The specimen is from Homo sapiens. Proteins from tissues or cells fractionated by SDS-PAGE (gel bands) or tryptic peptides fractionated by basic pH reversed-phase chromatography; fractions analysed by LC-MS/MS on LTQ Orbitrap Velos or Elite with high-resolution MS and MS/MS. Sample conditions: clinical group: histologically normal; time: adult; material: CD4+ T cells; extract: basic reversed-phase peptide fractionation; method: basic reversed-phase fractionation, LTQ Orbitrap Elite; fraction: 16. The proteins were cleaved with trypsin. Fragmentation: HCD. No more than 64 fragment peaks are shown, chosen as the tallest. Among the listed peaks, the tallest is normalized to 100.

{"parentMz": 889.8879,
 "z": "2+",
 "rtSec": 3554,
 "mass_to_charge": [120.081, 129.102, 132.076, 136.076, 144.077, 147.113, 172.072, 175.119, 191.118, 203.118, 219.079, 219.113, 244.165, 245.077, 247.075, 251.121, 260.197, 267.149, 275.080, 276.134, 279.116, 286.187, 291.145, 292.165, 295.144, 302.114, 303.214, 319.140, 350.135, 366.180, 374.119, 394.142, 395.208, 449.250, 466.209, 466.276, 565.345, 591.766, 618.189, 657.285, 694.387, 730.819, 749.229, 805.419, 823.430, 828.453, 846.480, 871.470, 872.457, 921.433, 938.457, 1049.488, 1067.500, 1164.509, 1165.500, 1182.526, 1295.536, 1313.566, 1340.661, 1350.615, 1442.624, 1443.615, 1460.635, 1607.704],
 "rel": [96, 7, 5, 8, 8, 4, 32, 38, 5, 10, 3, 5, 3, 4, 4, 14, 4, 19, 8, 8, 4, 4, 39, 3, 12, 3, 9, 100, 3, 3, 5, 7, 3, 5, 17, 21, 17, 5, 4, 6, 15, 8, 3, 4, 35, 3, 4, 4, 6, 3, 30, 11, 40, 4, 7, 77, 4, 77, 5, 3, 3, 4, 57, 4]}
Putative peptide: (+43.01)-GAFFMDEDEEVYKR
Estimated confidence: secure
Competing matches: none found
Error: -0.3 ppm; Share of listed intensity explained: 90%; Cleavages seen: 12 of 13; From protein: Microfibrillar-associated protein 1 (MFAP1, P55081); Location: 345-358; Protein's organism: Homo sapiens; Measured neutral mass: 1777.761 Da; Order taken from the database: G1-A2
Identified fragments: {"immonium F": 120.081, "immonium Y": 136.076, "a2": 144.077, "b2": 172.072, "y1": 175.119, "internal AF-28": 191.118, "internal MD-28": 219.079, "internal AF": 219.113, "internal DE": 245.077, "internal MD": 247.075, "internal FM-28": 251.121, "internal FF-28": 267.149, "internal FM": 279.116, "y2-17": 286.187, "a3": 291.145, "internal YK": 292.165, "internal FF": 295.144, "y2": 303.214, "b3": 319.140, "internal AFF": 366.180, "internal EDE": 374.119, "internal FMD": 394.142, "y3-17": 449.250, "b4": 466.209, "y3": 466.276, "y4": 565.345, "y9^2+": 591.766, "y10^2+": 657.285, "y5": 694.387, "y11^2+": 730.819, "y6-18": 805.419, "y6": 823.430, "y7-17": 921.433, "y7": 938.457, "y8-18": 1049.488, "y8": 1067.500, "y9-18": 1164.509, "y9-17": 1165.500, "y9": 1182.526, "y10": 1313.566, "y11-18": 1442.624, "y11-17": 1443.615, "y11": 1460.635, "y12": 1607.704}